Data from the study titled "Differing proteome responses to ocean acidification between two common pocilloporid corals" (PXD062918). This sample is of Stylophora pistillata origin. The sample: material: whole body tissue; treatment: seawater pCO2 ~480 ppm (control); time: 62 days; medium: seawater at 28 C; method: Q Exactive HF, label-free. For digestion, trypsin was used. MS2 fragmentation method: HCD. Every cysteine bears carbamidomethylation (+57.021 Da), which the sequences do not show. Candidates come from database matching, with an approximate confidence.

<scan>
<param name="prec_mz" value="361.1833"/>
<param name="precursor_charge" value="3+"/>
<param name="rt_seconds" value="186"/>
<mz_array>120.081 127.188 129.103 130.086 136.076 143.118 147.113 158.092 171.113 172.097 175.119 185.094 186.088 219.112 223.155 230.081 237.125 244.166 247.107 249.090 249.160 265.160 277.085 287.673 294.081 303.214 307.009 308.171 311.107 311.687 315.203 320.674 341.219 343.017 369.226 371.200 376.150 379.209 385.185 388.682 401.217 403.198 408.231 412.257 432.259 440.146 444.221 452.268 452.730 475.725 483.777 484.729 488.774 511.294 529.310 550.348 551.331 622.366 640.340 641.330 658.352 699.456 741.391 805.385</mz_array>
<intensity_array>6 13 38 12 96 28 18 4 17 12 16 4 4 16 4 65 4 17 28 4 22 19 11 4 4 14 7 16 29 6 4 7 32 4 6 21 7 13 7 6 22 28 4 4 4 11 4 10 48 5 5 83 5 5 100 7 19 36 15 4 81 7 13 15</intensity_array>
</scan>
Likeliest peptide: IYM[Oxidation]EPERK
Probability correct: 0.99
Other possibilities: n/a
PTMs: oxidation on M3
Elemental formula: C47H76N12O15S
Monoisotopic mass: 1080.5274 Da
Precursor mass error: +0.6 ppm
Explained intensity: 60%
Bonds covered: 7 of 7
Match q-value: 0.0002
Protein match: leucine--tRNA ligase (LARS, A0A2B4S3D5)
Location: 476-483
Precursor neutral mass: 1080.528 Da
Identified fragments: y(4)+ (529.310) | imm Y (136.076) | y(7)++ (484.729) | y(5)+ (658.352) | y(7)-CH4SO++ (452.730) | y(1)-H2O+ (129.103) | int(YM[Oxidation]) (311.107) | y(6)++ (403.198) | a(2)+ (249.160) | y(6)-CH4SO++ (371.200) | y(4)++ (265.160) | y(1)+ (147.113) | y(5)-H2O+ (640.340) | y(6)+ (805.385) | y(2)+ (303.214) | y(6)-CH4SO+ (741.391) | y(1)-NH3+ (130.086) | int(M[Oxidation]E) (277.085) | int(YM[Oxidation]E) (440.146) | y(5)-H2O++ (320.674) | y(7)-H2O++ (475.725) | y(4)-H2O+ (511.294) | int(M[Oxidation]E-CO) (249.090) | y(3)+ (432.259) | y(5)-NH3+ (641.330)